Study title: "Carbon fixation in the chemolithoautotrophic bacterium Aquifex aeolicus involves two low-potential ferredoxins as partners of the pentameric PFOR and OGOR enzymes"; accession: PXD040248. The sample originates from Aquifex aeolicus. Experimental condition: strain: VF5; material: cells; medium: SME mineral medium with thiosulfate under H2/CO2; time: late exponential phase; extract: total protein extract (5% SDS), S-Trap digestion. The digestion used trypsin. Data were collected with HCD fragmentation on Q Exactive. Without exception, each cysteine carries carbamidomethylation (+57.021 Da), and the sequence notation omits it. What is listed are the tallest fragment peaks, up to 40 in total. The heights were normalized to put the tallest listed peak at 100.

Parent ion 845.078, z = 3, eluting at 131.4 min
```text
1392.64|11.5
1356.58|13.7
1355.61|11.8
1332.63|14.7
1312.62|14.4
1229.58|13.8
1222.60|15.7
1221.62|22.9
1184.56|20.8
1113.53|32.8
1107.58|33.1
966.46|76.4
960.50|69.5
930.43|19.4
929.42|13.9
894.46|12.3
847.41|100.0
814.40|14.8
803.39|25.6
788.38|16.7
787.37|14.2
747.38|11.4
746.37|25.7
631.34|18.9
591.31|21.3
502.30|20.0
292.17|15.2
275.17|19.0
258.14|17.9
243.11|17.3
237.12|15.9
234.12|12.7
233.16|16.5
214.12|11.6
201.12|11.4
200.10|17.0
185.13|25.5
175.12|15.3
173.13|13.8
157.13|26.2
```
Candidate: ALYKDPDYFAQNFLTDENLQK (confidence 0.99)
Calculated mass: 2532.2173 Da | Backbone bonds with an ion: 14 of 20 | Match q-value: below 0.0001 | Protein: RNA polymerase sigma factor SigA (rpoD, O67464) | Species: Aquifex aeolicus | Neutral mass: 2532.212 Da | Order not shown by the fragments: A1-L2, Y3-D5, P6-D7, N18-L19, Q20-K21
Explained peaks: 157.13 -> a2; 185.13 -> b2; 200.10 -> int AQ; 243.11 -> int QN; 258.14 -> y2-NH3; 275.17 -> y2; 292.17 -> int YK; 502.30 -> y4; 591.31 -> b5; 631.34 -> y5; 746.37 -> y6; 787.37 -> b13^2+; 803.39 -> b7; 847.41 -> y7; 960.50 -> y8; 966.46 -> b8; 1107.58 -> y9; 1113.53 -> b9; 1184.56 -> b10; 1221.62 -> y10; 1222.60 -> y20-H2O^2+; 1312.62 -> b11